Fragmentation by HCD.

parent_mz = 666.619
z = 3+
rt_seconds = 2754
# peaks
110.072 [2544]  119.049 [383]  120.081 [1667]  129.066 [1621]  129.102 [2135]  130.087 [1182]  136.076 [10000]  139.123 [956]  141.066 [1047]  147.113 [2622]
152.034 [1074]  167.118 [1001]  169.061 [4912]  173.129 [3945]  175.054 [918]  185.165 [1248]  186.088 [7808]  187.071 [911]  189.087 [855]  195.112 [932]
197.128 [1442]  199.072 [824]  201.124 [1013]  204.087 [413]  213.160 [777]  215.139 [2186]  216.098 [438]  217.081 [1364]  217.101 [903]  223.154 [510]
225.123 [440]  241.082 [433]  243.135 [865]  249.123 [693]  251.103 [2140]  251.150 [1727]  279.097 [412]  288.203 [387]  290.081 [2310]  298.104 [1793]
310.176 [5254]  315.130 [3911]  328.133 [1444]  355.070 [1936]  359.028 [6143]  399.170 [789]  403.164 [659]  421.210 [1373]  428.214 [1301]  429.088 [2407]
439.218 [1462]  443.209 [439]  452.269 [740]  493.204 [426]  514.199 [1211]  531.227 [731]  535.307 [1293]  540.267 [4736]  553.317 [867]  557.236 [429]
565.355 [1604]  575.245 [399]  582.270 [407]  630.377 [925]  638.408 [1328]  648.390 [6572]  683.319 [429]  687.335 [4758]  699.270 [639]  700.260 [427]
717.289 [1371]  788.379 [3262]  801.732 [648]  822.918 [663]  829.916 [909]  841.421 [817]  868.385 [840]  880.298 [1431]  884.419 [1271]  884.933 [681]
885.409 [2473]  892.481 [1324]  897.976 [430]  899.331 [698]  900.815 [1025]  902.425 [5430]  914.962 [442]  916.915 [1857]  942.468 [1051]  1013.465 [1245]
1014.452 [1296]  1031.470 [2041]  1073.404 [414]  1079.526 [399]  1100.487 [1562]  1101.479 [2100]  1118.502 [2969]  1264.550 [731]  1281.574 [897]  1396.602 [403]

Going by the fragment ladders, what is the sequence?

The uncharged mass of the precursor at m/z 666.619 (3+) is 1996.835 Da.

For the y series, read from the C-terminus and start from water plus a proton (19.018):
y1 147.113: +128.095 = K
y2 310.176: +163.063 = Y
y3 439.218: +129.042 = E
y4 540.267: +101.049 = T
y5 687.335: +147.068 = F
y6 788.379: +101.044 = T
y7 902.425: +114.046 = N
y8 1031.470: +129.045 = E
y9 1118.502: +87.032 = S
y10 1281.574: +163.072 = Y
y11 1396.602: +115.028 = D
From the end of the y ladder to the whole peptide (MH+): 601.24 = a stretch that the mass alone does not identify

b ions: N-terminus first, starting mass one proton (1.007):
b? 531.227: +530.220 = a stretch that the mass alone does not identify
b? 717.289: +186.062 = a gap that could be W, or A + D, or E + G

Joining the ladders at b 531.227 and y 1396.602: 71.02 = A

That gives [530.220 Da]ADYSENTFTEYK; these steps do not settle the rest.

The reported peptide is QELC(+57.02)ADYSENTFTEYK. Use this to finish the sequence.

530.220 = QELC(+57.02) (calculated 530.216)
The peptide's calculated mass is 1996.836 Da.

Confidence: secure, 99%
Peaks accounted for: 120.081 -> F immonium | 129.102 -> y1-H2O | 130.087 -> y1-NH3 | 136.076 -> Y immonium | 147.113 -> y1 | 241.082 -> b2-NH3 | 310.176 -> y2 | 403.164 -> internal ELC(+57.02) | 421.210 -> y3-H2O | 439.218 -> y3 | 443.209 -> y7-NH3^2 | 514.199 -> b4-NH3 | 531.227 -> b4 | 540.267 -> y4 | 687.335 -> y5 | 699.270 -> b6-H2O | 700.260 -> b6-NH3 | 717.289 -> b6 | 788.379 -> y6 | 884.419 -> y7-H2O | 885.409 -> y7-NH3 | 902.425 -> y7 | 1013.465 -> y8-H2O | 1014.452 -> y8-NH3 | 1031.470 -> y8 | 1100.487 -> y9-H2O | 1101.479 -> y9-NH3 | 1118.502 -> y9 | 1264.550 -> y10-NH3 | 1281.574 -> y10 | 1396.602 -> y11